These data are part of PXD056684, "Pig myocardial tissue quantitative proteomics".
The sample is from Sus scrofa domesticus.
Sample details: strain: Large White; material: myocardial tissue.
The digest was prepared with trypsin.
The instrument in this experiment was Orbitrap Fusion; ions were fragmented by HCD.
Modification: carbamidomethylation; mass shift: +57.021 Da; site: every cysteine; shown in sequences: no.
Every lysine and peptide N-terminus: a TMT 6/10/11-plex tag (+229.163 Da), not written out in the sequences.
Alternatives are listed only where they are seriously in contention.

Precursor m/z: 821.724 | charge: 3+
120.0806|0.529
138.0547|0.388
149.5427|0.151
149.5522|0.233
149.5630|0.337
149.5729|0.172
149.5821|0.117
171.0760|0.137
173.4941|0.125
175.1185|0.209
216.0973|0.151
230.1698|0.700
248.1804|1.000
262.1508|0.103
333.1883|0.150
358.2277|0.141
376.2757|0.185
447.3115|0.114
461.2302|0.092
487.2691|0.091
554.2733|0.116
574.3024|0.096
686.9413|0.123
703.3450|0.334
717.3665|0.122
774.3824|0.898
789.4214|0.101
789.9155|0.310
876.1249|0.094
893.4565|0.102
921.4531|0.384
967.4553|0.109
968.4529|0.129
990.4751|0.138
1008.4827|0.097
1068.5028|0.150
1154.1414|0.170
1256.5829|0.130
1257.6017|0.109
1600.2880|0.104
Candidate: QESEAFSQASTTSYQQQASR
Confidence: almost certain
Modified residues: only the fixed ones | Elemental formula: C99[13C]4H160N29[15N]O40 | Calculated mass: 2462.1513 Da | Backbone bonds with an ion: 14 of 19 | Precursor neutral mass: 2462.150 Da | Order not fixed by the main ion series: Q8-A9, S10-T11, S13-Y14
What each peak is: {"b5": 774.3824, "cleaved tag": 230.1698, "imm. F": 120.0806, "b6": 921.4531, "b4": 703.3450, "y1": 175.1185, "internal SQ": 216.0973, "y9": 1068.5028, "y3": 333.1883, "b1": 358.2277, "b7-H2O": 990.4751, "y11": 1256.5829, "y8 isotope": 968.4529, "y6": 717.3665, "y8": 967.4553, "y2": 262.1508, "a6": 893.4565, "b7": 1008.4827, "b3": 574.3024, "b2": 487.2691}